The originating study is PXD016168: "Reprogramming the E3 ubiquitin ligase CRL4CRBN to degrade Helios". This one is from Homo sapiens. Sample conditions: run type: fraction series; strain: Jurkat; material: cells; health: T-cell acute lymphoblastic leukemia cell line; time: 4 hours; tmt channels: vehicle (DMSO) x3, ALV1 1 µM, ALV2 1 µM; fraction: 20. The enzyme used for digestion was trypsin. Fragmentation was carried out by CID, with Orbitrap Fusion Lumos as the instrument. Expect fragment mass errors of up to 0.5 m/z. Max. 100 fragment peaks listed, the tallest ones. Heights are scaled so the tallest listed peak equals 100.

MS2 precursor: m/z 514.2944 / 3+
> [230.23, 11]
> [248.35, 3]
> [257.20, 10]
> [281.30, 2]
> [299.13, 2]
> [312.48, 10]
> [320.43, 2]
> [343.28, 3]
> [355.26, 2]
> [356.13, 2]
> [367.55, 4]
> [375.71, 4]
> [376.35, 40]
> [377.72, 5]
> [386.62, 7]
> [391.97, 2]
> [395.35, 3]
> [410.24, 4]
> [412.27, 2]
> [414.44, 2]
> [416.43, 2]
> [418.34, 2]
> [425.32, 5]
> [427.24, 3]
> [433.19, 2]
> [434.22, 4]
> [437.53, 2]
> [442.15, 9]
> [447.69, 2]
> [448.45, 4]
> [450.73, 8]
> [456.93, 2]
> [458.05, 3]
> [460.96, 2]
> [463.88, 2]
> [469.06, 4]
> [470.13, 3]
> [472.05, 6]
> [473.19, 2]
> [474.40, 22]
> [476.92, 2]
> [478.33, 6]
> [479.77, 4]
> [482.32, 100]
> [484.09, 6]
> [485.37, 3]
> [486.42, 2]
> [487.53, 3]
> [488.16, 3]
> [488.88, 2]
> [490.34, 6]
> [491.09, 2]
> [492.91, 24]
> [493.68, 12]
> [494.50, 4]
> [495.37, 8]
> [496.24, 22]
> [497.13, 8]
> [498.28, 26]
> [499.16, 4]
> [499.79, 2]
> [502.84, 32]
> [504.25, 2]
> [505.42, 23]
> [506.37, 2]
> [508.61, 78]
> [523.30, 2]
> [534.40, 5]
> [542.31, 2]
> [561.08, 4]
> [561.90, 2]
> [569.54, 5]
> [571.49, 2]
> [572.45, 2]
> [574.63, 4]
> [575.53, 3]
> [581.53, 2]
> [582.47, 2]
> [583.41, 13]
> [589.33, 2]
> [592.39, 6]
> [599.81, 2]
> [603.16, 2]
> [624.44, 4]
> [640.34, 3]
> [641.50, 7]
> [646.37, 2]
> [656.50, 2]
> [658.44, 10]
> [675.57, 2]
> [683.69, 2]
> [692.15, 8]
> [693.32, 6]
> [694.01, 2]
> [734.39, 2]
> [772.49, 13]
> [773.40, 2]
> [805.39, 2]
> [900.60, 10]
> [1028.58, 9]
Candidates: {"[TMT6plex]-LMPSNQQHK[TMT6plex]": "99%"}
Modifications: a TMT 6/10/11-plex tag on the N-terminus and a TMT 6/10/11-plex tag on K9 | Elemental formula: C61[13C]8H115N17[15N]2O18S | Monoisotopic mass: 1539.8597 Da | Intensity explained: 33% | Bond coverage: 7 of 8 | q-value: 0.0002 | Observed mass: 1539.861 Da | Order taken from the database: P3-S4
Peak assignments: y(1) (376.35) | y(3) (641.50) | y(7)^2 (534.40) | b(1) (343.28) | b(2) (474.40) | b(4) (658.44) | b(5) (772.49) | b(6) (900.60) | b(6)^2 (450.73) | b(7) (1028.58) | b(8)^2 (583.41) | y(2)-18 (495.37) | y(3)-17 (624.44) | y(2)^2 or y(4)^3 (257.20) | precursor-18^3 (508.61) | b(5) isotope (773.40)